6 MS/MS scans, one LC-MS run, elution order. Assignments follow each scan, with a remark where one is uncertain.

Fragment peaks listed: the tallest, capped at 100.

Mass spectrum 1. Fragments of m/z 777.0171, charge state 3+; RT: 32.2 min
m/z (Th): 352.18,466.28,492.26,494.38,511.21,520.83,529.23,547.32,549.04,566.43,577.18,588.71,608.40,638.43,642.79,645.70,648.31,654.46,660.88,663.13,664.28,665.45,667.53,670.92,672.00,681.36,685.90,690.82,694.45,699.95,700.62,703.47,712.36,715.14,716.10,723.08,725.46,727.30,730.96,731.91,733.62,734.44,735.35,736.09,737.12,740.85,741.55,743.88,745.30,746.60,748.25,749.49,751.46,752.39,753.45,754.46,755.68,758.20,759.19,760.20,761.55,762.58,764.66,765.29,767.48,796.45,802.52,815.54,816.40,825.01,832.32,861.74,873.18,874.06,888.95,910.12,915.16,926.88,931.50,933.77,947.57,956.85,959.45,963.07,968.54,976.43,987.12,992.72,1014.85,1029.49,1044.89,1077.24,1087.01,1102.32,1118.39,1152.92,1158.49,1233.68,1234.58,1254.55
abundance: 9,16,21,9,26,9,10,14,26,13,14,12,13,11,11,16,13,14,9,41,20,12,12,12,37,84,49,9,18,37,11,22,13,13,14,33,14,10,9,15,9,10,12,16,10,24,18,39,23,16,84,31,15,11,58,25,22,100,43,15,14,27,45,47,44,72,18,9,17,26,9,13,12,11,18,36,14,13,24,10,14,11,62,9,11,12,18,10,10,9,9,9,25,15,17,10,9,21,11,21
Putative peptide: RPGAEPGHEGSTGHYN[Deamidated]QYSQR (prob. 99%)
Fragment assignments: b9^2 (466.28) | b5 (511.21) | b12^2 (588.71) | b6 or b13-H2O^2 (608.40) | b7-NH3 (648.31) | y5 (681.36) | b14^2 (685.90) | y12^2 (699.95) | y13^2 (764.66) | b15^2 (767.48) | y6 (796.45) | b8 (802.52) | b16^2 (825.01) | b17^2 (888.95) | y16^2 (910.12) | b9 (931.50) | y7 (959.45) | y20^2 (1087.01) | b13 (1233.68) | b13 13C (1234.58) | y10 (1254.55)

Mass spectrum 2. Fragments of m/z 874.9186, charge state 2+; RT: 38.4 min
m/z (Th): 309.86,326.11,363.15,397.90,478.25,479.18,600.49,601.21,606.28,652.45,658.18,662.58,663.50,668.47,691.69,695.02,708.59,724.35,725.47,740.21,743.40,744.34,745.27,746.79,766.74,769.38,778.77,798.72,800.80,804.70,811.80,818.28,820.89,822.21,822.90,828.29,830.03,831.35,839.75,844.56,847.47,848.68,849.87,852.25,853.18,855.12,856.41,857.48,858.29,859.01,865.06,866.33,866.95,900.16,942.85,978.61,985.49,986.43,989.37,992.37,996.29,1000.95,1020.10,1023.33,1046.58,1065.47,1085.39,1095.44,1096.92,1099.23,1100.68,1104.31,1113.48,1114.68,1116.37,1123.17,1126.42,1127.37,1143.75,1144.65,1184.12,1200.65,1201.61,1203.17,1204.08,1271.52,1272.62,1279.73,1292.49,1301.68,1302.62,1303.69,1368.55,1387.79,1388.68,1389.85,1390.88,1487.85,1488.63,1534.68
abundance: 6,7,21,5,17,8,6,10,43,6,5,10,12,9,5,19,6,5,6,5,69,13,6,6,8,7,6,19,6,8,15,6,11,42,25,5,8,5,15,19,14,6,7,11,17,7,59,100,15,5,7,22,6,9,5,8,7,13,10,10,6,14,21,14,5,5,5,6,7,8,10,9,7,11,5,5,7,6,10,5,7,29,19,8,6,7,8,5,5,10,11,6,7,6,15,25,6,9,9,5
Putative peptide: C[Carbamidomethyl]TVSTSQELHKDTSR (prob. 99%)
Fragment assignments: y3 (363.15) | y4 (478.25) | y5 (606.28) | y12^2 (695.02) | y6-H2O (725.47) | y6 (743.40) | y6 13C (744.34) | y7 (856.41) | y8 (985.49) | b9-NH3 (989.37) | y9 (1113.48) | b10-NH3 (1126.42) | y10 (1200.65) | y10 13C (1201.61) | b11 (1271.52) | y11 (1301.68) | b12-H2O (1368.55) | y12 (1388.68) | y13 or b13 (1487.85)

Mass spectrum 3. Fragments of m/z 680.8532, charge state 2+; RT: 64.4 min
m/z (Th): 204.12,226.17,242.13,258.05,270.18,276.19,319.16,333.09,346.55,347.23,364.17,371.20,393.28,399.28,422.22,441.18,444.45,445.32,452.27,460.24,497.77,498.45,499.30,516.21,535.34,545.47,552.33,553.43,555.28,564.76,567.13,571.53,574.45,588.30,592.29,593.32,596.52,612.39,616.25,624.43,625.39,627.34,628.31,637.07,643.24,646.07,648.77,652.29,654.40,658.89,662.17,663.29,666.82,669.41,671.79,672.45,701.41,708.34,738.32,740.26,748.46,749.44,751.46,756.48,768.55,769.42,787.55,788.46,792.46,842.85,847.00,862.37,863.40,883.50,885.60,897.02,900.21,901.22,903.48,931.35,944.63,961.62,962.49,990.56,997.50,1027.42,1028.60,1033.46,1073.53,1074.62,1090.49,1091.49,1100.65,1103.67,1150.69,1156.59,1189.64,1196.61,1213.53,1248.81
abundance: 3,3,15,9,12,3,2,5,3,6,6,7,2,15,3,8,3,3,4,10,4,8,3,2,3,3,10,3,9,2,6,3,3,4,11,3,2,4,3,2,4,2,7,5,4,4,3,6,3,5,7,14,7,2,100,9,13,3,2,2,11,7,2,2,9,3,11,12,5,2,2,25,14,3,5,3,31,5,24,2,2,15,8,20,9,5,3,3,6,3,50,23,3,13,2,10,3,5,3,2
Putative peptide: QELSN[Deamidated]SLQIAEK (prob. 99%)
Fragment assignments: b2 (258.05) | y2 (276.19) | y3 (347.23) | b3 (371.20) | b4-NH3 (441.18) | y8^2 (452.27) | y4 (460.24) | y10^2 (552.33) | b5-H2O (555.28) | y5 (588.30) | b6-NH3 (643.24) | precursor-H2O^2 (671.79) | y6 (701.41) | y7 (788.46) | b8-H2O (883.50) | y8 (903.48) | y9 (990.56) | b9-NH3 (997.50) | y10 (1103.67) | b11-H2O (1196.61)

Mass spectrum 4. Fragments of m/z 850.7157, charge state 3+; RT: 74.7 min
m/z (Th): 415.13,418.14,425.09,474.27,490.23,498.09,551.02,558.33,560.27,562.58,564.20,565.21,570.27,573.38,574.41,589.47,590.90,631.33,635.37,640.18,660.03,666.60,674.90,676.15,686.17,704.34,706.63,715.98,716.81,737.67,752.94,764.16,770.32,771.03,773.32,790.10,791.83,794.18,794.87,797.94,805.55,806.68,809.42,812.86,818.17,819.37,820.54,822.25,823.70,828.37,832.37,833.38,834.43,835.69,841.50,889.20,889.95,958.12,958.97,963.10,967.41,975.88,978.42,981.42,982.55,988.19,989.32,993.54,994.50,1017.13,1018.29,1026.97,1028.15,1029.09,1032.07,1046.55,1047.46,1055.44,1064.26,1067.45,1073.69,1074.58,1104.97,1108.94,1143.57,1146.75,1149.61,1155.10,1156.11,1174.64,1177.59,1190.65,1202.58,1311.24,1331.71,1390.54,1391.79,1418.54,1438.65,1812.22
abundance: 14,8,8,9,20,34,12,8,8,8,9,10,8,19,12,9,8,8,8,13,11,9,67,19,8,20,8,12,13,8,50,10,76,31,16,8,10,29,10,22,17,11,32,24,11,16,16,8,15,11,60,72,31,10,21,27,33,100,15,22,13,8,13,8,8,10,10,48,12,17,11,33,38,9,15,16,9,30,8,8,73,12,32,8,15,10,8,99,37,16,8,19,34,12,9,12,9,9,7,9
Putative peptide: [Carbamidomethyl]-LAYC[Carbamidomethyl]AHC[Carbamidomethyl]LGVPGARPC[Carbamidomethyl]PDYC[Carbamidomethyl]R (prob. 80%); alternatively something else (prob. 20%)
Fragment assignments: y10^3 (418.14) | y3 (498.09) | y8^2 (562.58) | b4 (565.21) | y11^2 (674.90) | y13^2 (752.94) | y19^3 (770.32) | b6 (773.32) | y20^3 (794.18) | y14^2 (809.42) | y16^2 (958.12) | y7 (967.41) | y17^2 (993.54) | b18^2 (1026.97) | b8 (1046.55) | b8 13C (1047.46) | y18^2 (1073.69) | b19^2 (1108.94) | y19^2 (1155.10) | y9-NH3 (1177.59) | y20^2 (1190.65) | b10 (1202.58)

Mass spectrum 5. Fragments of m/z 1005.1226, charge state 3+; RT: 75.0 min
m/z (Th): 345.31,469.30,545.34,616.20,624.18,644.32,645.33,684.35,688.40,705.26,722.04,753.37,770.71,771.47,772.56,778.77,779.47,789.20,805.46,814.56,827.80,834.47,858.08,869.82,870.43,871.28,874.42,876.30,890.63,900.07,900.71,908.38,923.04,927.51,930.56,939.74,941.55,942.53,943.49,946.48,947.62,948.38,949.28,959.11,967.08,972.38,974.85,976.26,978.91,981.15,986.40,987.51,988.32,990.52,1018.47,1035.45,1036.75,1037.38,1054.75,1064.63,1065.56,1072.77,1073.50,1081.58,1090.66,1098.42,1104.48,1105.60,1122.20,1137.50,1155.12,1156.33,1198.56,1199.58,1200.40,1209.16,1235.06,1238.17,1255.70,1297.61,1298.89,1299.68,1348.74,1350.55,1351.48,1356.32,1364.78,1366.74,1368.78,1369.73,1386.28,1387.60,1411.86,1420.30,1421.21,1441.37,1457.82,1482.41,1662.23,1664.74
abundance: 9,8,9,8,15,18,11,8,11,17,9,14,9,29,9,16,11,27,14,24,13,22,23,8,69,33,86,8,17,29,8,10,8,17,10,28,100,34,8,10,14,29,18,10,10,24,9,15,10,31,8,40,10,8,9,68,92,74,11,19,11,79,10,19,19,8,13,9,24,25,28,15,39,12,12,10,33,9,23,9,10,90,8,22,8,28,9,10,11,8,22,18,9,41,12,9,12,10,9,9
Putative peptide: [Carbamidomethyl]-KSAC[Carbamidomethyl]PAVVAPVC[Carbamidomethyl]GSDASTYSNEC[Carbamidomethyl]ELQR (prob. 35%); alternatively K[Carbamidomethyl]SAC[Carbamidomethyl]PAVVAPVC[Carbamidomethyl]GSDASTYSNEC[Carbamidomethyl]ELQR (prob. 30%); alternatively something else (prob. 35%)
Fragment assignments, assuming the first: y4 (545.34) | y5 (705.26) | b7-H2O (753.37) | b7 (771.47) | b7 13C (772.56) | b16^2 (814.56) | y6 (834.47) | b17^2 (858.08) | b8 (870.43) | b8 13C (871.28) | b18^2 (908.38) | b9 (941.55) | b9 13C (942.53) | y7 (948.38) | y7 13C (949.28) | b19-H2O^2 (981.15) | y8-NH3 (1018.47) | y8 (1035.45) | y18^2 (1036.75) | y19^2 (1072.77) | b21^2 (1090.66) | y20^2 (1122.20) | b11 (1137.50) | b22^2 (1155.12) | y9 (1198.56) | y9 13C (1199.58) | b23^2 (1235.06) | y23^2 (1255.70) | b12 (1297.61) | y10 or b24^2 (1299.68) | b25^2 (1356.32) | b26^2 (1420.30) | y12 (1457.82)

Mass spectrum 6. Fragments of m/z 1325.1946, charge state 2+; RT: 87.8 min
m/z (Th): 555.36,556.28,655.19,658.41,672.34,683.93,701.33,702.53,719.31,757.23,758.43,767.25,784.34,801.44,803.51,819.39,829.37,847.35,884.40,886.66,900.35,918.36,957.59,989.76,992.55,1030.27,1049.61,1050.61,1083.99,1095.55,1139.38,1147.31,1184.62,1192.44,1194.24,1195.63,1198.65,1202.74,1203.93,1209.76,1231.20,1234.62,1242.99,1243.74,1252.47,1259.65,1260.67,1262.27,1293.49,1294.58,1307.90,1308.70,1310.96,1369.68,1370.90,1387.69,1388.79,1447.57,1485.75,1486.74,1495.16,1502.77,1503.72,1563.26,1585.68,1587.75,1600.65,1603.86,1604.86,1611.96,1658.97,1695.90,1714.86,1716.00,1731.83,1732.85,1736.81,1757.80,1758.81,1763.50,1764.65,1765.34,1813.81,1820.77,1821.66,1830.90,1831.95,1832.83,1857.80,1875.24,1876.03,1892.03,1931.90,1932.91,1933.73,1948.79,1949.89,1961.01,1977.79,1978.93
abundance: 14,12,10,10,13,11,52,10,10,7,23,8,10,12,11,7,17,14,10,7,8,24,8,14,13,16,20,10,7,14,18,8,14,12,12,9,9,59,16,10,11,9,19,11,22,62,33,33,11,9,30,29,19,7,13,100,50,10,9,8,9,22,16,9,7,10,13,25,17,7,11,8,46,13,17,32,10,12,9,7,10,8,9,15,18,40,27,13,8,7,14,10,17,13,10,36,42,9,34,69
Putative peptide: NEESLVFVQTDK[Carbamidomethyl]PIYKPEQTVK (prob. 55%); alternatively NEESLVFVQTDKPIYK[Carbamidomethyl]PEQTVK (prob. 15%); alternatively something else (prob. 30%)
Fragment assignments, assuming the first: b6-NH3 (655.19) | b6 (672.34) | y6 (701.33) | y6 13C (702.53) | b7-H2O (801.44) | b7 (819.39) | y7 (829.37) | b8-H2O (900.35) | b8 (918.36) | y8 (992.55) | y18^2 (1095.55) | b10 (1147.31) | y10-H2O (1184.62) | y10 or b20^2 (1202.74) | b11 (1262.27) | y11-H2O (1369.68) | y11 (1387.69) | y11 13C (1388.79) | b12 (1447.57) | y12-NH3 (1485.75) | y12-NH3 13C (1486.74) | y12 (1502.77) | y12 13C (1503.72) | y13-H2O (1585.68) | y13 (1603.86) | y13 13C (1604.86) | y14 (1731.83) | b15 (1820.77) | b15 13C (1821.66) | y15 (1830.90) | y15 13C (1831.95) | b16-NH3 (1931.90) | b16-NH3 13C (1932.91) | b16 (1948.79) | b16 13C (1949.89) | y16 (1977.79)

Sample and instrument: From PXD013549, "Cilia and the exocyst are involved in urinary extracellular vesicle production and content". Organism of origin: Canis lupus familiaris. Recorded for this sample: strain: MDCK; material: extracellular vesicles from conditioned medium; medium: MEM with 5% exosome-depleted FBS; extract: ultracentrifugation pellet, tryptic digest. The protease here was trypsin. These spectra were measured on LTQ Orbitrap Elite. Fragments were measured at unit resolution, so match them within 0.5 m/z.